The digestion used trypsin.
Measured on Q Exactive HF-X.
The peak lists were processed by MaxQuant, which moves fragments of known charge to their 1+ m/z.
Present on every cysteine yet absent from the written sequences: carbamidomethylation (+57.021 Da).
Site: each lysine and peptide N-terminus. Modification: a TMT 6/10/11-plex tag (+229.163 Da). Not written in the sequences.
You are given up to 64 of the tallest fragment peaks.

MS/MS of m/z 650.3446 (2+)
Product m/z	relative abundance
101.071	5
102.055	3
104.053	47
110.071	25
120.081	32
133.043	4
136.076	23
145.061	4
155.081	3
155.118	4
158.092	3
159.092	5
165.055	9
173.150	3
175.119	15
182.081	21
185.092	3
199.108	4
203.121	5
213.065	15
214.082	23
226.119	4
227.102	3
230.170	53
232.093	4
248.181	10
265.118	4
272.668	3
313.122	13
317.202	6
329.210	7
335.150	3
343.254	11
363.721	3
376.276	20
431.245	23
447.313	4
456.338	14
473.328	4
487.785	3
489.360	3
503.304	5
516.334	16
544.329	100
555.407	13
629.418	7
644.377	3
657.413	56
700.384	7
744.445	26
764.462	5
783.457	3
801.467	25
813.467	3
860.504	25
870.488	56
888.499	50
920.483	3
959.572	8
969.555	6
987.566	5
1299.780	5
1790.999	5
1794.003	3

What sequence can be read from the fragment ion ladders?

The precursor's neutral mass is 1298.675 Da, given m/z 650.3446 and charge 2+.

With a proton (1.007) as the starting point, the b ladder from the N-terminus reads:
b1 317.202: +316.195 = S with the terminal +229.16
b2 431.245: +114.043 = N
b3 544.329: +113.084 = L/I
b4 657.413: +113.084 = L/I
b5 744.445: +87.032 = S
b6 801.467: +57.022 = G
b7 888.499: +87.032 = S
b8 987.566: +99.067 = V
Going from the last b ion to the whole peptide (MH+ minus water): 294.11 = a gap that fits F + M(+15.99), or M + Y (order open)

These steps get as far as SNLLSGSV<294.11>, leaving the gaps open. L stands for leucine or isoleucine, which have the same mass.

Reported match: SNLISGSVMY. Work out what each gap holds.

294.11 = MY (calculated 294.104)
Peptide mass: 1298.674 Da (calculated).

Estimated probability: 99%
Identified fragments: imm(M) (104.053); imm(Y) (136.076); internal SG (145.061); y1 (182.081); internal SGS-H2O (214.082); whole tag (230.170); internal SGS (232.093); y2 (313.122); b1 (317.202); b2 (431.245); a3 (516.334); b3 (544.329); a4 (629.418); b4 (657.413); b5 (744.445); b6-H2O (783.457); b6 (801.467); a7 (860.504); b7-H2O (870.488); b7 (888.499); a8 (959.572); b8-H2O (969.555); b8 (987.566)